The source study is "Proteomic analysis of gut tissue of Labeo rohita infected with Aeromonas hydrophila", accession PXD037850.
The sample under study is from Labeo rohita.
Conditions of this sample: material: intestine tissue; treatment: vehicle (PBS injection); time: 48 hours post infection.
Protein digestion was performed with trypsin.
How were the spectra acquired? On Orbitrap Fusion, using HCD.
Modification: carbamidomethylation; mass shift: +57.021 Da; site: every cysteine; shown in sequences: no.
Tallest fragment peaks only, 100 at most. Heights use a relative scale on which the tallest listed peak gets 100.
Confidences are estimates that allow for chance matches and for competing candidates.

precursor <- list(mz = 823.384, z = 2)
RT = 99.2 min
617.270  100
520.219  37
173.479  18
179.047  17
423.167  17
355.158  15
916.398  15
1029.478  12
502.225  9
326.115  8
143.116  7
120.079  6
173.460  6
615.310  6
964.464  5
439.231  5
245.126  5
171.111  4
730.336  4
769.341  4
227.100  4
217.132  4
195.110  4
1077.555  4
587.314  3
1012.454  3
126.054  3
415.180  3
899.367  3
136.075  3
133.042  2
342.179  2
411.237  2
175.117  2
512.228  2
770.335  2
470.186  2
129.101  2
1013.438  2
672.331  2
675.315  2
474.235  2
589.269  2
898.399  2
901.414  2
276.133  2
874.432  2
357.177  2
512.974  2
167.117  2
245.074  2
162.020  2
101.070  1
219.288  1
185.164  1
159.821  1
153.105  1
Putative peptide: GIEDPEQFIPPPFC
Posterior probability: 0.99
Monoisotopic mass: 1644.7494 Da
Bonds covered: 9 of 13
Peptide ends: one end was not made by the enzyme
Ion assignments: 101.070 imm(Q), 120.079 imm(F), 133.042 imm(C(cam)), 143.116 a2, 167.117 int PP-CO, 171.111 b2, 179.047 y1, 195.110 int PP, 217.132 int PF-CO, 227.100 int PE, 245.074 int ED, 245.126 int PF, 276.133 int QF, 326.115 y2, 342.179 int PPF, 355.158 int PEQ, 415.180 b4, 423.167 y3, 439.231 int PPPF, 470.186 int DPEQ, 502.225 int PEQF, 512.228 b5, 520.219 y4, 615.310 int PEQFI, 617.270 y5, 899.367 b8-NH3, 916.398 b8, 1012.454 b9-NH3, 1029.478 b9